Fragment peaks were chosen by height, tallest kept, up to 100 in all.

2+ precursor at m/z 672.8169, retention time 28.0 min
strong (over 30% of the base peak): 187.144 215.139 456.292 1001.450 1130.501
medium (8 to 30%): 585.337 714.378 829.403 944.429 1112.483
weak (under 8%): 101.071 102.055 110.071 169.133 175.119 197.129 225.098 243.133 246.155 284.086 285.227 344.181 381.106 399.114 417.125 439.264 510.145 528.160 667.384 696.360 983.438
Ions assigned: 175.119 is y1 +R, 246.155 is y2 +A, 456.292 is y4 +PL, 585.337 is y5 +E, 714.378 is y6 +E, 829.403 is y7 +D, 944.429 is y8 +D, 1001.450 is y9 +G, 1130.501 is y10 +E, 215.139 is b2 +TL, 344.181 is b3 +E, 439.264 is y4-17, 696.360 is y6-18, 983.438 is y9-18, 1112.483 is y10-18, 197.129 is b2-18, 187.144 is a2, 243.133 is internal LE, 417.125 is internal EGDD, 102.055 is immonium E
Candidate peptides:
* TLEGDDEEPLAR (near certain, 99%)
PTMs: none
Monoisotopic mass: 1343.6205 Da
Mass error: -0.9 ppm
Explained intensity: 93%
Bond coverage: 9 of 11
Protein match: Autophagy-related protein 28 (SMACR_04930, A0A8S8ZNK4)
Taxon: Sordaria macrospora
Residues the ladder does not order: T1-L2, P9-L10

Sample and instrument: Species sampled: Sordaria macrospora. Conditions of this sample: strain: R19027 (wild type); genotype: wild type; genome: PRJNA391581; material: mycelium; time: 7 days; medium: BMM liquid medium; method: trypsin digestion, pH 8. The proteins underwent trypsin digestion.